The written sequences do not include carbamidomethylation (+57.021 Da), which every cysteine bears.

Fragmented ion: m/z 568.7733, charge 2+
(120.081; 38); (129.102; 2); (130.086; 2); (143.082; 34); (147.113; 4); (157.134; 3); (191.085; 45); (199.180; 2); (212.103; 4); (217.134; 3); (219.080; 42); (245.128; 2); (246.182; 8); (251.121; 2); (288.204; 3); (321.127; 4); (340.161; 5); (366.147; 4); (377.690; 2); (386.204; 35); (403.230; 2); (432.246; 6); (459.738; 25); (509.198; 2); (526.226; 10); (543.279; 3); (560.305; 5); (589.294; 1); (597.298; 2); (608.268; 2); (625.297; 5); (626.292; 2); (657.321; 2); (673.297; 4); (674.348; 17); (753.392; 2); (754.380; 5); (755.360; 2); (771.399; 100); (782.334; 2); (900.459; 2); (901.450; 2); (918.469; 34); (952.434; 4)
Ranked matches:
1. SMFPNQGEVK	confident
Modified residues: none
Chemical formula: C49H77N13O16S
Calculated mass: 1135.5332 Da
Error: -1.0 ppm
From protein: RWD domain-containing protein 2A (RWDD2A, Q9UIY3)
Protein positions: 21-30
Species: Homo sapiens
Neutral mass: 1135.532 Da
Fragment ions: {"771.399": "y7", "191.085": "a2", "219.080": "b2", "120.081": "imm. F", "386.204": "y7^2", "918.469": "y8", "459.738": "y8^2", "674.348": "y6", "526.226": "internal PNQGE", "246.182": "y2", "432.246": "y4", "625.297": "internal PNQGEV", "340.161": "internal PNQ", "754.380": "y7-NH3", "560.305": "y5", "147.113": "y1", "366.147": "b3", "212.103": "internal PN", "217.134": "internal FP-CO", "543.279": "y5-NH3", "130.086": "y1-NH3", "129.102": "y1-H2O", "753.392": "y7-H2O", "657.321": "y6-NH3", "245.128": "internal FP", "901.450": "y8-NH3", "900.459": "y8-H2O", "377.690": "y7-NH3^2"}

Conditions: The material is from Homo sapiens. Fragment ions were generated by HCD.